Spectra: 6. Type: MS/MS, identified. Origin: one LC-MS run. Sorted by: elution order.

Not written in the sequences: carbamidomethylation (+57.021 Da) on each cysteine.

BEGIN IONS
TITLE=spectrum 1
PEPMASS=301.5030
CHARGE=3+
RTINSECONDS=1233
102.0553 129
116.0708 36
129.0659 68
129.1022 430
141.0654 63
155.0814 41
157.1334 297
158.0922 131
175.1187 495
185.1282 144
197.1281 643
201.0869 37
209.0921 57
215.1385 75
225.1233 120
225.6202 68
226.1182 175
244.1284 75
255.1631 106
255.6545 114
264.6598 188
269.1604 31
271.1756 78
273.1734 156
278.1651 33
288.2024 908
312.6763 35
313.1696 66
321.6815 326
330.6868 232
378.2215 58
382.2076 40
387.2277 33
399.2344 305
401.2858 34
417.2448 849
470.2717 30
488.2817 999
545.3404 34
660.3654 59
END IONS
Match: ELDKELR
Certainty: high
Other contenders: none close
Modified residues: none
Intensity explained: 55%
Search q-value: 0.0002
Fragment annotation:
| m/z | ion |
|---|---|
| 175.1187 | y1 |
| 288.2024 | y2 |
| 417.2448 | y3 |
| 545.3404 | y4 |
| 273.1734 | y4++ |
| 660.3654 | y5 |
| 330.6868 | y5++ |
| 387.2277 | y6++ |
| 158.0922 | y1-NH3 |
| 271.1756 | y2-NH3 |
| 399.2344 | y3-H2O |
| 264.6598 | y4-NH3++ |
| 321.6815 | y5-H2O++ |
| 378.2215 | y6-H2O++ |
| 225.1233 | b2-H2O |
| 102.0553 | a1 |
| 215.1385 | a2 |
| 244.1284 | DK internal |

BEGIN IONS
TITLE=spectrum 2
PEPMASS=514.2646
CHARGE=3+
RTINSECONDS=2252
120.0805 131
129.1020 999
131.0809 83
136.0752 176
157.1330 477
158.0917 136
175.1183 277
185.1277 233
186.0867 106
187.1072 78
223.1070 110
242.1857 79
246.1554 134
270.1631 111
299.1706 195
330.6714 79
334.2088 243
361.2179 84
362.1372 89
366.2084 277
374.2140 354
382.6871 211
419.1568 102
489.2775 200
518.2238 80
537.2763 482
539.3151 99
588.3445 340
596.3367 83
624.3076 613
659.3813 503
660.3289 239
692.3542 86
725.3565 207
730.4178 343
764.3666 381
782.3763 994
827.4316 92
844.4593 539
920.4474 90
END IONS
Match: LKDVM(+15.99)GVGTSYQAR
Certainty: high
Other contenders: none close
Modified residues: oxidation on M5
Intensity explained: 45%
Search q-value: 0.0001
Fragment annotation:
| m/z | ion |
|---|---|
| 175.1183 | y1 |
| 246.1554 | y2 |
| 374.2140 | y3 |
| 537.2763 | y4 |
| 624.3076 | y5 |
| 725.3565 | y6 |
| 782.3763 | y7 |
| 242.1857 | b2 |
| 330.6714 | b6++ |
| 158.0917 | y1-NH3 |
| 764.3666 | y7-H2O |
| 382.6871 | y7-H2O++ |
| 920.4474 | y9-H2O |
| 539.3151 | b5-CH4SO |
| 596.3367 | b6-CH4SO |
| 362.1372 | DVM(+15.99) internal |
| 419.1568 | DVM(+15.99)G internal |
| 136.0752 | imm Y |
Likely interfering peptide: ALNAAVQSVR/2 at m/z 514.80, with b2 185.1277, b3 299.1706, y3 361.2179, y4 489.2775, y5 588.3445, y6 659.3813, y7 730.4178, y8 844.4593

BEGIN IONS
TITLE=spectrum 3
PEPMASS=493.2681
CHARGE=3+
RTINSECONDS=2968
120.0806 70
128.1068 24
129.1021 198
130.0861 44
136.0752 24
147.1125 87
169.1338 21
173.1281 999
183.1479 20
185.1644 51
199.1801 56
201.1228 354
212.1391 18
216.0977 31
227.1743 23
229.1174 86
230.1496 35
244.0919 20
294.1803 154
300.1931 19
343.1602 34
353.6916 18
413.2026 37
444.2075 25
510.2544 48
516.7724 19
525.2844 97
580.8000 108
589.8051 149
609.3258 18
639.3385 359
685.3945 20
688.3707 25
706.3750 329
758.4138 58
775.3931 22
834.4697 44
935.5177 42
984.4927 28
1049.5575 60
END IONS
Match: SLVENTKPVSEFK
Certainty: high
Other contenders: none close
Modified residues: none
Intensity explained: 91%
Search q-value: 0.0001
Fragment annotation:
| m/z | ion |
|---|---|
| 147.1125 | y1 |
| 294.1803 | y2 |
| 510.2544 | y4 |
| 609.3258 | y5 |
| 706.3750 | y6 |
| 353.6916 | y6++ |
| 834.4697 | y7 |
| 935.5177 | y8 |
| 1049.5575 | y9 |
| 525.2844 | y9++ |
| 589.8051 | y10++ |
| 639.3385 | y11++ |
| 201.1228 | b2 |
| 300.1931 | b3 |
| 129.1021 | y1-H2O |
| 130.0861 | y1-NH3 |
| 688.3707 | y6-H2O |
| 516.7724 | y9-NH3++ |
| 580.8000 | y10-H2O++ |
| 173.1281 | a2 |
| 212.1391 | TK-H2O internal |
| 216.0977 | NT internal |
| 229.1174 | VE internal |
| 230.1496 | TK internal |
| 244.0919 | EN internal |
| 343.1602 | VEN internal |
| 413.2026 | PVSE internal |
| 444.2075 | VENT internal |
| 120.0806 | imm F |

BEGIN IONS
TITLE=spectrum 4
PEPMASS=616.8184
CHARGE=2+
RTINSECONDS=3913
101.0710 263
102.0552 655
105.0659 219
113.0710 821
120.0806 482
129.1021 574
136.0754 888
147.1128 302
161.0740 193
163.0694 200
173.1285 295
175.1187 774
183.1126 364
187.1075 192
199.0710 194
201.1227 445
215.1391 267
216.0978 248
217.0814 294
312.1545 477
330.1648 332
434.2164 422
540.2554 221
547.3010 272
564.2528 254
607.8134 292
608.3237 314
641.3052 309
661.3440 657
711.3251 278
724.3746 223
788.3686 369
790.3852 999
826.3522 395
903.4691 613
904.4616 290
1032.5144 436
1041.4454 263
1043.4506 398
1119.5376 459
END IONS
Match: LSELENICVR
Certainty: high
Other contenders: none close
Modified residues: only the fixed ones
Intensity explained: 50%
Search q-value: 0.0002
Fragment annotation:
| m/z | ion |
|---|---|
| 175.1187 | y1 |
| 434.2164 | y3 |
| 547.3010 | y4 |
| 661.3440 | y5 |
| 790.3852 | y6 |
| 903.4691 | y7 |
| 1032.5144 | y8 |
| 1119.5376 | y9 |
| 201.1227 | b2 |
| 330.1648 | b3 |
| 183.1126 | b2-H2O |
| 312.1545 | b3-H2O |
| 173.1285 | a2 |
| 607.8134 | p-H2O++ |
| 199.0710 | SE-H2O internal |
| 217.0814 | SE internal |
| 102.0552 | imm E |

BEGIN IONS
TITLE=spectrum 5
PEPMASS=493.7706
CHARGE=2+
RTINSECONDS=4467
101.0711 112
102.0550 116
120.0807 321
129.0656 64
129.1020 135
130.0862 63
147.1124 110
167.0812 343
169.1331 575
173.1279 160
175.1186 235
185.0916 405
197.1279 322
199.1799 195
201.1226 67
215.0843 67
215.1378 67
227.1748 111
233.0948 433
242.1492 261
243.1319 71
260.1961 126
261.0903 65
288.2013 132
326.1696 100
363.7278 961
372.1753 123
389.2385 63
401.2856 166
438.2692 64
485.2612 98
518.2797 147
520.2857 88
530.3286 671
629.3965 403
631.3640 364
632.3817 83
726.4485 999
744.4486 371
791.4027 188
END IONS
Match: EMPVELLR
Certainty: high
Other contenders: none close
Modified residues: none
Intensity explained: 61%
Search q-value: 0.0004
Fragment annotation:
| m/z | ion |
|---|---|
| 175.1186 | y1 |
| 288.2013 | y2 |
| 401.2856 | y3 |
| 530.3286 | y4 |
| 629.3965 | y5 |
| 726.4485 | y6 |
| 363.7278 | y6++ |
| 261.0903 | b2 |
| 102.0550 | a1 |
| 233.0948 | a2 |
| 485.2612 | p-NH3++ |
| 169.1331 | PV-CO internal |
| 197.1279 | PV internal |
| 199.1799 | LL-CO internal |
| 215.1378 | EL-CO internal |
| 227.1748 | LL internal |
| 243.1319 | EL internal |
| 326.1696 | PVE internal |
Likely interfering peptide: GAILIEELK/2 at m/z 493.30, with b2 129.0656, y1 147.1124, b3 242.1492, y2 260.1961, y3 389.2385, y4 518.2797, y5 631.3640, y6 744.4486

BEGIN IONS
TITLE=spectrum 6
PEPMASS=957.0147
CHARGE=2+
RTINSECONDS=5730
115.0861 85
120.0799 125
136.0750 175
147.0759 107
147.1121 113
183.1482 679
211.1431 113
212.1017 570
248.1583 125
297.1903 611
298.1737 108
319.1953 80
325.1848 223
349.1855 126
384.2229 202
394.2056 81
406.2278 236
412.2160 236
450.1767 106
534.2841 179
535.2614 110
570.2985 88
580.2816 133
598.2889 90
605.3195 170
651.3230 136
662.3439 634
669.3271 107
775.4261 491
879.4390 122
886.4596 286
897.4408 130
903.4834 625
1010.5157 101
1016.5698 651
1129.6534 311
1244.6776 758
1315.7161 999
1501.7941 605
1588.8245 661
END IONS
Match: GGPISWADLIQLGAQSATK
Certainty: high
Other contenders: none close
Modified residues: none
Intensity explained: 93%
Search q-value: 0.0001
Fragment annotation:
| m/z | ion |
|---|---|
| 147.1121 | y1 |
| 248.1583 | y2 |
| 319.1953 | y3 |
| 406.2278 | y4 |
| 534.2841 | y5 |
| 605.3195 | y6 |
| 662.3439 | y7 |
| 775.4261 | y8 |
| 903.4834 | y9 |
| 1016.5698 | y10 |
| 1129.6534 | y11 |
| 1244.6776 | y12 |
| 1315.7161 | y13 |
| 1501.7941 | y14 |
| 1588.8245 | y15 |
| 212.1017 | b3 |
| 325.1848 | b4 |
| 412.2160 | b5 |
| 598.2889 | b6 |
| 669.3271 | b7 |
| 897.4408 | b9 |
| 1010.5157 | b10 |
| 886.4596 | y9-NH3 |
| 394.2056 | b5-H2O |
| 580.2816 | b6-H2O |
| 651.3230 | b7-H2O |
| 879.4390 | b9-H2O |
| 297.1903 | a4 |
| 384.2229 | a5 |
| 570.2985 | a6 |
| 183.1482 | PI-CO internal |
| 211.1431 | PI internal |
| 298.1737 | PIS internal |

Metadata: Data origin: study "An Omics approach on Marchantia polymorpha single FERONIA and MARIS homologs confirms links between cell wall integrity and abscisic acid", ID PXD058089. The sample originates from Marchantia polymorpha. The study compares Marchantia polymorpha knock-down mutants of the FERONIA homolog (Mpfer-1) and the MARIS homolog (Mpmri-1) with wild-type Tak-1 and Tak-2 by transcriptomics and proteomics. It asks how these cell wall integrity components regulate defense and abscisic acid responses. Proteins were subjected to digestion with trypsin. Acquisition: HCD on Q Exactive Plus.